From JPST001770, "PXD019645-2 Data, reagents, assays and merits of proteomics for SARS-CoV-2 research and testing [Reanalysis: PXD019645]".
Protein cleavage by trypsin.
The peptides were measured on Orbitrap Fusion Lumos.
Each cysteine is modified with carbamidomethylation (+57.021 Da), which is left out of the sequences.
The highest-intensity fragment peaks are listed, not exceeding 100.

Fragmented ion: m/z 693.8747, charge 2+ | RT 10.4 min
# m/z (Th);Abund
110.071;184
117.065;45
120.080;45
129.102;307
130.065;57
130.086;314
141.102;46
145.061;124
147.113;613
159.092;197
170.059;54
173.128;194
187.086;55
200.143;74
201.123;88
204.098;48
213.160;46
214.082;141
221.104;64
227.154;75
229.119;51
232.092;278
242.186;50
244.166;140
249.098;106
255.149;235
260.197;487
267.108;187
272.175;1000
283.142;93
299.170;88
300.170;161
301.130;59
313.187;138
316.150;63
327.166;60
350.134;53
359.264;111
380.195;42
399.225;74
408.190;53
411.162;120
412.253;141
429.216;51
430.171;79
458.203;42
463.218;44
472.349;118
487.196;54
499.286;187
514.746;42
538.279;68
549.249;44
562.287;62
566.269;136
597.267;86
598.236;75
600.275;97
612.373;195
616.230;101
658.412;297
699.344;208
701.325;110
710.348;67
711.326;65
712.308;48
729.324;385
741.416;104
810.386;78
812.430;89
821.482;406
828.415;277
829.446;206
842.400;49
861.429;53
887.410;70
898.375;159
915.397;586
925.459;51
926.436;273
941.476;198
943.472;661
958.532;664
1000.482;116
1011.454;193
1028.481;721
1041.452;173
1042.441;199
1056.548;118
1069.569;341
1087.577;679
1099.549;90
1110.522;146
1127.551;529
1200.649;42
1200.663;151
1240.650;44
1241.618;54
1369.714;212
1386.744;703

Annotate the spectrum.
147.113,y_1
260.197,y_2
359.264,y_3
472.349,y_4
658.412,y_6
821.482,y_7
958.532,y_8
1087.577,y_9
1200.663,y_10
300.170,b_2
429.216,b_3
566.269,b_4
915.397,b_7
458.203,b_7(2+)
1028.481,b_8
514.746,b_8(2+)
1127.551,b_9
129.102,y_1-H2O
130.086,y_1-NH3
242.186,y_2-H2O
1069.569,y_9-H2O
711.326,b_5-H2O
272.175,a_2
538.279,a_4
887.410,a_7
1000.482,a_8
1099.549,a_9
1386.744,precursor
213.160,internal-IV
249.098,internal-EH-H2O
267.108,internal-EH
301.130,internal-HY
350.134,internal-YGE
380.195,internal-IEH
399.225,internal-GEIV
430.171,internal-EHY
463.218,internal-YGEI
487.196,internal-EHYG
110.071,H immonium
159.092,W immonium

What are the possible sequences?
1. WIEHYGEIVIK 99%

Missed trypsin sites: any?
Missed cleavages: none.